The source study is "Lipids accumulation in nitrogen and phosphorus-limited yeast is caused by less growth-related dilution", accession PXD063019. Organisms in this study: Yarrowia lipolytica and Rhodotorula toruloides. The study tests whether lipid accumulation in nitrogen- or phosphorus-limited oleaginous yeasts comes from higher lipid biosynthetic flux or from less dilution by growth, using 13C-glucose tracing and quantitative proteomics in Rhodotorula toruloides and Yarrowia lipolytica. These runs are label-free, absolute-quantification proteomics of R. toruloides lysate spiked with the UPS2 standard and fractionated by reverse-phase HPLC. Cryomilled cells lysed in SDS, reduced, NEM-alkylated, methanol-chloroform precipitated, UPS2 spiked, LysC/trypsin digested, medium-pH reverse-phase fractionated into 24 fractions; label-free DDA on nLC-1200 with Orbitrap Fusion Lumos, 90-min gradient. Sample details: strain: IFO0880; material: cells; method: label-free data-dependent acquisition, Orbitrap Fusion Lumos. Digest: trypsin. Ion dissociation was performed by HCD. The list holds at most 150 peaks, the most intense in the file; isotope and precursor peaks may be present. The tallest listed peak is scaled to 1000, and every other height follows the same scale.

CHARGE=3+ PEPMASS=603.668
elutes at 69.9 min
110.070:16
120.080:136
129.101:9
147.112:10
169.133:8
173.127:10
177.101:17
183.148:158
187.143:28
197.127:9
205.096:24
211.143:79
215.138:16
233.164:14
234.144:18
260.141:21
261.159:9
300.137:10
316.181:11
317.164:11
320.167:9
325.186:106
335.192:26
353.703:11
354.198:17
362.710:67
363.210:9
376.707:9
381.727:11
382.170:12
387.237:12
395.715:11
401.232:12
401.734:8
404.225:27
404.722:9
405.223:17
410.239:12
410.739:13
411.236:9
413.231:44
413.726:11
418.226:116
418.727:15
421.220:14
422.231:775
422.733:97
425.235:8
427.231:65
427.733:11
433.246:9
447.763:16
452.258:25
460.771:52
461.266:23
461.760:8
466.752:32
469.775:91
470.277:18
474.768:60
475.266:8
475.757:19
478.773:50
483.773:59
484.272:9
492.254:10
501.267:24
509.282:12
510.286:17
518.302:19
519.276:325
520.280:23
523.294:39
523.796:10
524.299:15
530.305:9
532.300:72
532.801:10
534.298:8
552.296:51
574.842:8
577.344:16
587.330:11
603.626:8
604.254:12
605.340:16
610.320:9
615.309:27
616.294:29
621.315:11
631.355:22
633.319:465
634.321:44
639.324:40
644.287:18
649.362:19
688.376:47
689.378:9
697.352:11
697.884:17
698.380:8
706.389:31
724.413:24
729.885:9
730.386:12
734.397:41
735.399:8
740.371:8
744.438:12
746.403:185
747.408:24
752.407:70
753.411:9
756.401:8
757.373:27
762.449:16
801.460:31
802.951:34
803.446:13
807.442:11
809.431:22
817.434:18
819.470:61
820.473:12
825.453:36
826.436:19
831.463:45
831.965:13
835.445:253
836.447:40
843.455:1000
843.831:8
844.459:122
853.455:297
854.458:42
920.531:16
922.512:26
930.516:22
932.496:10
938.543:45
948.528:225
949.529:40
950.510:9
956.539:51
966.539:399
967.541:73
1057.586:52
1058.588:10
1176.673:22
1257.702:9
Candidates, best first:
1. FGPIHSITLPINPSTSK [99%]
Modified residues: none | Elemental formula: C83H133N21O24 | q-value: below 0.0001 | Residues the ladder does not order: P3-I4, P13-S14
Peak identities:
147.112 → y1
234.144 → y2
335.192 → y3
519.276 → y5
260.141 → y5^2
633.319 → y6
317.164 → y6^2
746.403 → y7
843.455 → y8
956.539 → y9
478.773 → y9^2
1057.586 → y10
1257.702 → y12
697.884 → y13^2
802.951 → y15^2
831.463 → y16^2
205.096 → b2
552.296 → b5
639.324 → b6
320.167 → b6^2
752.407 → b7
376.707 → b7^2
853.455 → b8
427.231 → b8^2
966.539 → b9
483.773 → b9^2
532.300 → b10^2
1176.673 → b11
129.101 → y1-H2O
501.267 → y5-H2O
615.309 → y6-H2O
616.294 → y6-NH3
825.453 → y8-H2O
826.436 → y8-NH3
621.315 → b6-H2O
734.397 → b7-H2O
835.445 → b8-H2O
418.226 → b8-H2O^2
948.528 → b9-H2O
474.768 → b9-H2O^2
523.294 → b10-H2O^2
177.101 → a2
524.299 → a5
724.413 → a7
938.543 → a9
183.148 → int(PI-CO)
187.143 → int(IT-CO)
197.127 → int(IT-H2O)
211.143 → int(PI)
215.138 → int(IT)
325.186 → int(PIN)
405.223 → int(GPIH)
610.320 → int(PINPST)
649.362 → int(PIHSIT)
110.070 → imm. H
120.080 → imm. F
418.727 → b8-H2O^2+i
427.733 → b8^2+i
475.266 → b9-H2O^2+i
484.272 → b9^2+i
520.280 → y5+i
523.796 → b10-H2O^2+i
532.801 → b10^2+i
634.321 → y6+i
698.380 → y13^2+i
735.399 → b7-H2O+i
747.408 → y7+i
753.411 → b7+i
803.446 → y15^2+i
831.965 → y16^2+i
836.447 → b8-H2O+i
844.459 → y8+i
854.458 → b8+i
949.529 → b9-H2O+i
967.541 → b9+i
1058.588 → y10+i